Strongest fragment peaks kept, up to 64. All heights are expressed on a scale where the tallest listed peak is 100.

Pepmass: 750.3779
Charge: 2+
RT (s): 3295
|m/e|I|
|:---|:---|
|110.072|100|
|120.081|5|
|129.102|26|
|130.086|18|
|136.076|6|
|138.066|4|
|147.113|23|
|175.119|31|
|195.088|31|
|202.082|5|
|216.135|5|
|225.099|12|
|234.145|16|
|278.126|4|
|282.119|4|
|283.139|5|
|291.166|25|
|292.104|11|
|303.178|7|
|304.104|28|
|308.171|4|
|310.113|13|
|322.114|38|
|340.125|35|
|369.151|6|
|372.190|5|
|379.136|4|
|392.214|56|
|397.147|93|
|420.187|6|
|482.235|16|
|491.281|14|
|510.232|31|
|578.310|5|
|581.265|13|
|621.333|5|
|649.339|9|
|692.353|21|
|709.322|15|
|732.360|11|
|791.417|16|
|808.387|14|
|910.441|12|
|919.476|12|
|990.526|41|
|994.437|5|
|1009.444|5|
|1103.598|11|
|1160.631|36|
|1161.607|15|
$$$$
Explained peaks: 147.113 = y1 +K | 234.145 = y2 +S | 291.166 = y3 +G | 392.214 = y4 +T | 491.281 = y5 +V | 578.310 = y6 +S | 692.353 = y7 +N | 791.417 = y8 +V | 919.476 = y9 +Q | 990.526 = y10 +A | 1103.598 = y11 +I | 1160.631 = y12 +G | 649.339 = y13^2 +H | 340.125 = b3 +DSH | 397.147 = b4 +G | 510.232 = b5 +I | 581.265 = b6 +A | 709.322 = b7 +Q | 808.387 = b8 +V | 129.102 = y1-H2O | 130.086 = y1-NH3 | 216.135 = y2-H2O | 322.114 = b3-H2O | 379.136 = b4-H2O | 369.151 = a4 | 482.235 = a5 | 195.088 = internal HG | 202.082 = internal NS | 225.099 = internal SH | 282.119 = internal SHG | 308.171 = internal HGI | 110.072 = H immonium
Top candidate: DSHGIAQVNSVTGSK
Posterior probability: 99%
Matched intensity: 81%
Cleavages seen: 13 of 14
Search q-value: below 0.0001
Stretches of unproven order: D1-S2

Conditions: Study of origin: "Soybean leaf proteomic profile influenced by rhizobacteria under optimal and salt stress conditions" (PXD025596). Species: Glycine max. The sample: material: leaf; setting: growth chamber, vermiculite; time: 28 days after planting. The peptides come from proteins digested with trypsin. Acquisition was done on Q Exactive HF.